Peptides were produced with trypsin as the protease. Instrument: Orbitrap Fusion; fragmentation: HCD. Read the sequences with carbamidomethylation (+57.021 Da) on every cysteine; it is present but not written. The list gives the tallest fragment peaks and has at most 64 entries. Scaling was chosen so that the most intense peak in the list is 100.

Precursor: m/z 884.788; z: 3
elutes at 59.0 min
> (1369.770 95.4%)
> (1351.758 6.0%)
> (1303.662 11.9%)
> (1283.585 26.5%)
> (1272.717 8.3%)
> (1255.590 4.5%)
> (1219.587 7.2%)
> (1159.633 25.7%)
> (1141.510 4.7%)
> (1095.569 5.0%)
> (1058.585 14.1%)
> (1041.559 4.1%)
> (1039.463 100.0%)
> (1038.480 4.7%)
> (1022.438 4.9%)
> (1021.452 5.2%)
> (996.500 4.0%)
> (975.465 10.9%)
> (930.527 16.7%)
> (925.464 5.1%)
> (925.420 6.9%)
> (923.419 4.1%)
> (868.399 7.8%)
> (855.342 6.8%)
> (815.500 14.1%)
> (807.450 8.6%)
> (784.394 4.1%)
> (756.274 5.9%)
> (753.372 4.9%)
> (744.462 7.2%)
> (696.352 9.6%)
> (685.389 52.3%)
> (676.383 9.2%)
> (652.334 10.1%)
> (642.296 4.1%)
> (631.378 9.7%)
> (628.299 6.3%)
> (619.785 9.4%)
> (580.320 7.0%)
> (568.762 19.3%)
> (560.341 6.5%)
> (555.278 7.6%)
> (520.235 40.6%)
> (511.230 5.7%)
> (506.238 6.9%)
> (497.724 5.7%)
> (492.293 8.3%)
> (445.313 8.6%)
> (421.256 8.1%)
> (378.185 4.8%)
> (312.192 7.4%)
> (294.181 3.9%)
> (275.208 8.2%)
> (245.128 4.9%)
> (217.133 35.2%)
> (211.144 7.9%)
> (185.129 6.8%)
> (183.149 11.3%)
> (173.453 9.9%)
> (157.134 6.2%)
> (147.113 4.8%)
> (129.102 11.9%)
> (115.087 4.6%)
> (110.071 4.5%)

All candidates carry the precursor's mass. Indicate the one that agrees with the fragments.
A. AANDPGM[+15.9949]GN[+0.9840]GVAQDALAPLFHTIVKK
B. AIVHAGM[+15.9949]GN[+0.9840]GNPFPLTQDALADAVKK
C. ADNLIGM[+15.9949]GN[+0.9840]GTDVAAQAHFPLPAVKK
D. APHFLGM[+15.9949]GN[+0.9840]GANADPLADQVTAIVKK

Option B: AIVHAGM[+15.9949]GN[+0.9840]GNPFPLTQDALADAVKK.

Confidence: 98%
Explained peaks:
m/z 147.113: y1
m/z 275.208: y2
m/z 445.313: y4
m/z 560.341: y5
m/z 631.378: y6
m/z 744.462: y7
m/z 815.500: y8
m/z 930.527: y9
m/z 1058.585: y10
m/z 1159.633: y11
m/z 580.320: y11^2
m/z 1272.717: y12
m/z 1369.770: y13
m/z 685.389: y13^2
m/z 807.450: y15^2
m/z 185.129: b2
m/z 421.256: b4
m/z 492.293: b5
m/z 696.352: b7
m/z 753.372: b8
m/z 868.399: b9
m/z 925.420: b10
m/z 1039.463: b11
m/z 520.235: b11^2
m/z 568.762: b12^2
m/z 1283.585: b13
m/z 642.296: b13^2
m/z 129.102: y1-H2O
m/z 1041.559: y10-NH3
m/z 1351.758: y13-H2O
m/z 676.383: y13-H2O^2
m/z 975.465: b11-CH4SO
m/z 1021.452: b11-H2O
m/z 1022.438: b11-NH3
m/z 511.230: b11-H2O^2
m/z 1219.587: b13-CH4SO
m/z 157.134: a2
m/z 1255.590: a13
m/z 183.149: internal PL-CO
m/z 211.144: internal PL
m/z 217.133: internal PF-CO
m/z 245.128: internal PF
m/z 294.181: internal PLT-H2O
m/z 312.192: internal PLT
m/z 555.278: internal PLTQD
m/z 110.071: imm H